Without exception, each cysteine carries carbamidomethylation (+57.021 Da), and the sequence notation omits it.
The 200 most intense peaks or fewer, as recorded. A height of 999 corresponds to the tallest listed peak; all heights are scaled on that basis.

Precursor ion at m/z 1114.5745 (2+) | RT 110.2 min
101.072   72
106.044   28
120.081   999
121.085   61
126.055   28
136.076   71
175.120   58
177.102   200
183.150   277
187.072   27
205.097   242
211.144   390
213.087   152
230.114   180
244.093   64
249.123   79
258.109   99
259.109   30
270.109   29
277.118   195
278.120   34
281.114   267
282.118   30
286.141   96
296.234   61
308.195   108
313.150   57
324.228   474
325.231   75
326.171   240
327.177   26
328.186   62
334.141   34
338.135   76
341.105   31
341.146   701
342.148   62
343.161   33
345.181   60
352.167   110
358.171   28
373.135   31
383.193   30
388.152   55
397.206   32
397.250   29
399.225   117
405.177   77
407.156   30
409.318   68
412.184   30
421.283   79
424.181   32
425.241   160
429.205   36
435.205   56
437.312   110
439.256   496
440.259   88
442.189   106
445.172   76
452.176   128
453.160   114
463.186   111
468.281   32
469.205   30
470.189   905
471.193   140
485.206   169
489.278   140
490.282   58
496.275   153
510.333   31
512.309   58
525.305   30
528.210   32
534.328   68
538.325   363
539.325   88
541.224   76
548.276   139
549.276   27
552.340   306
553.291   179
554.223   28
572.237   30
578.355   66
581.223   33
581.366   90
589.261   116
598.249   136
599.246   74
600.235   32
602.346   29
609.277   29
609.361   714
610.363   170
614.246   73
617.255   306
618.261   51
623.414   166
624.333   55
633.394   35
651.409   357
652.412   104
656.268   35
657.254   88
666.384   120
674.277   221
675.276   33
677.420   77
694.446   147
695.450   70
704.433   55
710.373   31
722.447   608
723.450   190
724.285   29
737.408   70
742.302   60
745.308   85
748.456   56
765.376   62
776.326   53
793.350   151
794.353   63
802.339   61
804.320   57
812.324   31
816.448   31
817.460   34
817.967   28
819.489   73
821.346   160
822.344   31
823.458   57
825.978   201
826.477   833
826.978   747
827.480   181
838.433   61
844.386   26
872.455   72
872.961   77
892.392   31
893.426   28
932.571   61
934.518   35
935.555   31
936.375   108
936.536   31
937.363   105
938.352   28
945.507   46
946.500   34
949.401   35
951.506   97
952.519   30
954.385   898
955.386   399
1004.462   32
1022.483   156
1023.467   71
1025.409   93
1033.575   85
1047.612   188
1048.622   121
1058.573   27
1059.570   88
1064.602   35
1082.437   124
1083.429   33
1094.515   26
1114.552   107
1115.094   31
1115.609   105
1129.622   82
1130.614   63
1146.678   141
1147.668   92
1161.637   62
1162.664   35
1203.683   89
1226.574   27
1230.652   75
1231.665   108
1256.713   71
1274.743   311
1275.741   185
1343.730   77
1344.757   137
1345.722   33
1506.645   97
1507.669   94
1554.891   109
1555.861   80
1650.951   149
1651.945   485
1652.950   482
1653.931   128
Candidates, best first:
  LPIIDVAPLDVGAPDQEFGFD - good, 90%
Precursor mass error: +13.3 ppm; Bonds covered: 14 of 20; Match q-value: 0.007; Observed mass: 2227.134 Da; Order not fixed by the main ion series: L1-P2, P8-D10, G12-A13, P14-D15, F20-D21
Fragment matches:
imm. Q: 101.072
imm. F: 120.081
imm. F 13C: 121.085
a2: 183.150
b2: 211.144
y2: 281.114
y2 13C: 282.118
internal-DVA: 286.141
a3: 296.234
b3: 324.228
b3 13C: 325.231
internal-PLD: 326.171
internal-PLD 13C: 327.177
internal-IDV: 328.186
internal-EFG: 334.141
y3: 338.135
internal-PDQ: 341.146
internal-PDQ 13C: 342.148
internal-DVGA: 343.161
internal-FGF: 352.167
internal-DQE: 373.135
internal-DVAP: 383.193
internal-APLD: 397.206
internal-IDVA: 399.225
internal-QEF: 405.177
a4: 409.318
internal-APDQ: 412.184
internal-PLDV: 425.241
b4: 437.312
internal-PIID: 439.256
internal-PIID 13C: 440.259
internal-PDQE: 470.189
internal-PDQE 13C: 471.193
y4: 485.206
b5-H2O: 534.328
internal-PIIDV: 538.325
internal-PIIDV 13C: 539.325
b5: 552.340
internal-PIIDVA: 609.361
internal-PIIDVA 13C: 610.363
y5: 614.246
internal-PDQEF: 617.255
internal-PDQEF 13C: 618.261
a6: 623.414
b6-H2O: 633.394
b6: 651.409
b6 13C: 652.412
internal-PDQEFG: 674.277
internal-PDQEFG 13C: 675.276
a7: 694.446
a7 13C: 695.450
b7-H2O: 704.433
b7: 722.447
b7 13C: 723.450
y6: 742.302
y8-H2O: 936.375
y8-NH3: 937.363
y8: 954.385
y8 13C: 955.386
b10: 1047.612
b10 13C: 1048.622
y10: 1082.437
b11: 1146.678
b13-H2O: 1256.713
b13: 1274.743
b13 13C: 1275.741

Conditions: For digestion, trypsin was used. Instrument | Q Exactive.